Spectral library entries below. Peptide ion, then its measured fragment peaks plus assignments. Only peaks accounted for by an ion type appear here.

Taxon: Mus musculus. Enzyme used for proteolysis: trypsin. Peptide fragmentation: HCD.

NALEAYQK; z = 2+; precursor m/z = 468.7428
84.045	18	Imm-E-H2O
84.081	43	Imm-K-NH3
86.097	100	Imm-L/I
87.056	39	a1
101.072	8	Imm-Q
102.056	28	Imm-E
129.103	63	y1-H2O
130.086	30	y1-NH3
136.076	47	Imm-Y
147.113	51	y1
158.093	49	a2
186.087	20	b2
258.145	12	y2-NH3
275.171	9	y2
438.238	8	y3
Certainty: very high, 98%